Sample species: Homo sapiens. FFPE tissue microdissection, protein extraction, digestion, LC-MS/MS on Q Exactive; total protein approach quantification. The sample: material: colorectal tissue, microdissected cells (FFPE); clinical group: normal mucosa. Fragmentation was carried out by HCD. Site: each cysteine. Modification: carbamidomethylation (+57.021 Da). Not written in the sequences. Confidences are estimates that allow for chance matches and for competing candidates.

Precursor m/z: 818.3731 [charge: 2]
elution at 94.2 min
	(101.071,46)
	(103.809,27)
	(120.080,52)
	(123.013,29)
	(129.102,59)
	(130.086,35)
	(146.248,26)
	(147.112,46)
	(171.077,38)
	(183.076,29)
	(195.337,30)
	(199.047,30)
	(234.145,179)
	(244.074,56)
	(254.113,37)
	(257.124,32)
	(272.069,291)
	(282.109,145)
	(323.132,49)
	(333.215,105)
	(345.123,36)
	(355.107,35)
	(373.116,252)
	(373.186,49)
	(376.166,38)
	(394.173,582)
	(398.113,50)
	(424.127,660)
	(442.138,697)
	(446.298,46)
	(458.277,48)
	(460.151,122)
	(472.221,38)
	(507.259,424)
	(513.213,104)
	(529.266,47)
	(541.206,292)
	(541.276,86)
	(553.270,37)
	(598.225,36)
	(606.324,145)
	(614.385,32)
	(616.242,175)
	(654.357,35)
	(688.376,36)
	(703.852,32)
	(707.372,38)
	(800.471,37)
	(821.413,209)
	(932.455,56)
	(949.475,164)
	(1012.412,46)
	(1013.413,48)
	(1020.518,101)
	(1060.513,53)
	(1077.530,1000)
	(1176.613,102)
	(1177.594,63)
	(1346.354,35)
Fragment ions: 147.112 -> y1 +K, 234.145 -> y2 +S, 394.173 -> y3 +C, 507.259 -> y4 +I, 606.324 -> y5 +V, 707.372 -> y6 +T, 821.413 -> y7 +N, 949.475 -> y8 +Q, 1020.518 -> y9 +A, 1077.530 -> y10 +G, 1176.613 -> y11 +V, 272.069 -> b2 +[Gln->pyro-Glu]-QC, 373.116 -> b3 +T, 460.151 -> b4 +S, 616.242 -> b6 +VG, 129.102 -> y1-H2O, 130.086 -> y1-NH3, 376.166 -> y3-H2O, 932.455 -> y8-NH3, 1060.513 -> y10-NH3, 355.107 -> b3-H2O, 442.138 -> b4-H2O, 541.206 -> b5-H2O, 598.225 -> b6-H2O, 1012.412 -> b10-H2O, 1013.413 -> b10-NH3, 244.074 -> a2, 345.123 -> a3, 257.124 -> internal GAQ, 101.071 -> imm. Q
Best match: [Gln->pyro-Glu]-QCTSVGAQNTVICSK - very high, 99%
PTMs: cyclisation to pyroglutamate on the N-terminus; Calculated monoisotopic mass: 1634.7392 Da; Error: -4.6 ppm; From protein: Epithelial cell adhesion molecule (EPCAM, P16422); Residues: 47-61; Organism: Homo sapiens; Neutral mass: 1634.732 Da; Order not shown by the fragments: Q1-C2